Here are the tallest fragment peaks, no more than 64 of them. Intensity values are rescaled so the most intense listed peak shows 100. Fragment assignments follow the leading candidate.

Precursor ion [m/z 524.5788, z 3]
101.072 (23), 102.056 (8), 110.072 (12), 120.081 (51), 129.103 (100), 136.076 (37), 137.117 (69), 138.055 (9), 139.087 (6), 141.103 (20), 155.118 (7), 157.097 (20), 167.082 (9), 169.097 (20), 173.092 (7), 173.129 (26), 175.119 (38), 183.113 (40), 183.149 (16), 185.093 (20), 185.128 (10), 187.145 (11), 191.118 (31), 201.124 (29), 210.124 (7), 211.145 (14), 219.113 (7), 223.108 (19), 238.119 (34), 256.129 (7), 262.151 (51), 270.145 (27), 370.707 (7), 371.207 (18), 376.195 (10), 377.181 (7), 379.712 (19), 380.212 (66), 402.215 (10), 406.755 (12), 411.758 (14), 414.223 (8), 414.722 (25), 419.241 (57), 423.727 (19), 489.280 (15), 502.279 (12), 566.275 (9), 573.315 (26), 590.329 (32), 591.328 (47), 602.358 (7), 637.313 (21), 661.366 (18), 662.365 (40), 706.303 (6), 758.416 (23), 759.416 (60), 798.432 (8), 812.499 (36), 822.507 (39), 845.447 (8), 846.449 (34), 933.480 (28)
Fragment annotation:
ion	m/z
immonium Q	101.072
immonium E	102.056
immonium F	120.081
y1	175.119
a2	191.118
y3^2	210.124
b2	219.113
b4-NH3^2	223.108
y3-NH3	402.215
y3	419.241
y4-CH4SO	502.279
y4	566.275
y5-CH4SO	573.315
y5	637.313
b6	706.303
Suggested sequence: AFKDEDTQAM(ox)PFR
Probability correct: 99%
Modified residues: oxidation on M10
Chemical formula: C68H102N18O23S
Intensity explained: 21%
Backbone bonds with an ion: 6 of 12
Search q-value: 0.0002
Measured neutral mass: 1570.715 Da

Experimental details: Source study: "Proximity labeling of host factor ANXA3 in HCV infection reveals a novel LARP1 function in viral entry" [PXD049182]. The proteins underwent trypsin digestion. The mass spectrometer used was Q Exactive, with HCD as the fragmentation method.